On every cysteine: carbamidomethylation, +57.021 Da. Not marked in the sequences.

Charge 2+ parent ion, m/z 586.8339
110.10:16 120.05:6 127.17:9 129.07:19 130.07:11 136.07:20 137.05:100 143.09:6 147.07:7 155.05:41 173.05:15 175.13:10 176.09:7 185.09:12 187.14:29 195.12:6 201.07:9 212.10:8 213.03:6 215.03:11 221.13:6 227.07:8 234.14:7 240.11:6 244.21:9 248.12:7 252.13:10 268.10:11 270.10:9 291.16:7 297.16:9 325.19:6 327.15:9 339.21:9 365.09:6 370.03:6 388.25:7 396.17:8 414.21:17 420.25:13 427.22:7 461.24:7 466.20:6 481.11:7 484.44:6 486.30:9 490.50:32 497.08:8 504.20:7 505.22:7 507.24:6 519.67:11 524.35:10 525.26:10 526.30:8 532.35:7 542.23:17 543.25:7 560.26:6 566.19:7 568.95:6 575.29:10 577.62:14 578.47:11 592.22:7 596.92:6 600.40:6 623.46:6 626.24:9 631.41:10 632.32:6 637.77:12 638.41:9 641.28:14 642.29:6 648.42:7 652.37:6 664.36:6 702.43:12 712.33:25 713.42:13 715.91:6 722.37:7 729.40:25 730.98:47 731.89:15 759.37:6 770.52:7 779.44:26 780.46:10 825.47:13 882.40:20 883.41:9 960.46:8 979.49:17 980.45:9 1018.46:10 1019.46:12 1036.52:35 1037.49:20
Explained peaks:
y1 +K(+8): 155.05
y2 +D: 270.10
y3 +G: 327.15
y4 +S: 414.21
y5 +Q: 542.23
y6 +V: 641.28
y7 +A: 712.33
y8 +L: 825.47
y9 +G: 882.40
y10 +P: 979.49
y10(2+): 490.50
y11 +G: 1036.52
b3 +K(+8)GP: 291.16
b5 +GL: 461.24
b6 +A: 532.35
b7 +V: 631.41
b8 +Q: 759.37
b11 +SGD: 1018.46
y1-H2O: 137.05
y2-H2O: 252.13
y4-H2O: 396.17
y11-NH3: 1019.46
y5 13C: 543.25
y6 13C: 642.29
y7 13C: 713.42
y9 13C: 883.41
y10 13C: 980.45
y11 13C: 1037.49
Best hit: K(+8)GPGLAVQSGDK(+8) [0.99]
Elemental formula: C37[13C]12H85N11[15N]4O17
Mass error: +0.1 ppm
Share of listed intensity explained: 41%
Cleavages seen: 11 of 11
From protein: RNA-binding protein 14 (RBM14, Q96PK6)

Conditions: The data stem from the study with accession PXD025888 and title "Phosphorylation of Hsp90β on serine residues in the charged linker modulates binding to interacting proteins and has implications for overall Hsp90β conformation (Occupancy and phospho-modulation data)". Taxon: Homo sapiens. Which instrument? Orbitrap Fusion. Fragment m/z values are accurate only to about 0.5.